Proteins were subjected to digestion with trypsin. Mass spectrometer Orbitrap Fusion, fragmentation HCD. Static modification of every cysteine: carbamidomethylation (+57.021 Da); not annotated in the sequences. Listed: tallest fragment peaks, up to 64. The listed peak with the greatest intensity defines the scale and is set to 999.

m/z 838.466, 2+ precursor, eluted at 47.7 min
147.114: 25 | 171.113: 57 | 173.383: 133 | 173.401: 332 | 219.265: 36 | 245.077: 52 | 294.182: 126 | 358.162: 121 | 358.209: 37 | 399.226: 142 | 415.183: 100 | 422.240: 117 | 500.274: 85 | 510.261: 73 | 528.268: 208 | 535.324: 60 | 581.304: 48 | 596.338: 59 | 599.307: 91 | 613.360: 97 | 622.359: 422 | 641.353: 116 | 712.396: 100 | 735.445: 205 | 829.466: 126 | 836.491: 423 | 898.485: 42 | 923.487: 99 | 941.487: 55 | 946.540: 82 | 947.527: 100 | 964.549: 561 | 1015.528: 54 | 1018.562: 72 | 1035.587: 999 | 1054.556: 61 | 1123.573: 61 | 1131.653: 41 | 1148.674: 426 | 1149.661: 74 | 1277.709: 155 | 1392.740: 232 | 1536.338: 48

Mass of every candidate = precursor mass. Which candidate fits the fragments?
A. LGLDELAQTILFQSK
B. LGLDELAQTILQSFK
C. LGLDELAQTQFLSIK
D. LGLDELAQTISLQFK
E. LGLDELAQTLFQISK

D fits best.

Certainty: secure
Peak identities:
m/z 147.114: y1+
m/z 171.113: b2+
m/z 245.077: internal-DE
m/z 294.182: y2+
m/z 358.162: internal-LDE
m/z 399.226: b4+
m/z 415.183: internal-GLDE
m/z 422.240: y3+
m/z 500.274: a5+
m/z 510.261: b5-H2O+
m/z 528.268: b5+
m/z 535.324: y4+
m/z 613.360: a6+
m/z 622.359: y5+
m/z 641.353: b6+
m/z 712.396: b7+
m/z 735.445: y6+
m/z 829.466: p-H2O++
m/z 836.491: y7+
m/z 923.487: b9-H2O+
m/z 941.487: b9+
m/z 946.540: y8-H2O+
m/z 947.527: y8-NH3+
m/z 964.549: y8+
m/z 1018.562: y9-NH3+
m/z 1035.587: y9+
m/z 1131.653: y10-NH3+
m/z 1148.674: y10+
m/z 1277.709: y11+
m/z 1392.740: y12+